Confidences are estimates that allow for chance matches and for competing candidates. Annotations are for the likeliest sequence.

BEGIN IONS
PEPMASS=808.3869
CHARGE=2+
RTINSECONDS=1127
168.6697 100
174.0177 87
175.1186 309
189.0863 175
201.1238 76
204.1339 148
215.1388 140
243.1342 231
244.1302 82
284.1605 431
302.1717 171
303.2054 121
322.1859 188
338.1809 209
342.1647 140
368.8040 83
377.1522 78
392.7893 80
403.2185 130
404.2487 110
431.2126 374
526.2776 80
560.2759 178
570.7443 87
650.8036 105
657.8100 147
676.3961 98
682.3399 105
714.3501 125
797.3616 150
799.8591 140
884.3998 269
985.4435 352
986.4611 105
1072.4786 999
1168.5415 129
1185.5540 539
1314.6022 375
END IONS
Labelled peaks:
  1072.4786 y9
  1185.5540 y10
  284.1605 b3-H2O
  1314.6022 y11
  431.2126 b4
  985.4435 y8
  884.3998 y7
  243.1342 internal IE
  189.0863 b2
  302.1717 b3
  797.3616 y6
  657.8100 y11^2+
  215.1388 internal TI
  403.2185 a4
  1168.5415 y10-NH3
  714.3501 y12^2+
  404.2487 y3
  682.3399 y5
  244.1302 internal DK
  201.1238 internal LS
Suggested sequence: STIELSTSDYDKEK
Estimated confidence: 0.99
Formula: C68H110N16O29
Precursor error: -2.0 ppm
Share of listed intensity explained: 69%
Bonds covered: 9 of 13
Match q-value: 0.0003
Measured neutral mass: 1614.759 Da
Stretches of unproven order: S1-T2, Y10-D11, K12-K14

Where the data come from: Sample source (organism): Nicotiana benthamiana. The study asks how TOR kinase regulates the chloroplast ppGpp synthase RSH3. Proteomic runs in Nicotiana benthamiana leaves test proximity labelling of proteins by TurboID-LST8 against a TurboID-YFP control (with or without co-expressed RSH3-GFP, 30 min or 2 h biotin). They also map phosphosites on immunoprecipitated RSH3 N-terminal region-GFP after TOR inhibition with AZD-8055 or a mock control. Recorded for this sample: material: leaf; treatment: biotin labelling; time: 30 min; extract: streptavidin enrichment of biotinylated proteins. Proteolysis was carried out with trypsin. Tandem mass spectra were obtained on Q Exactive by means of HCD fragmentation.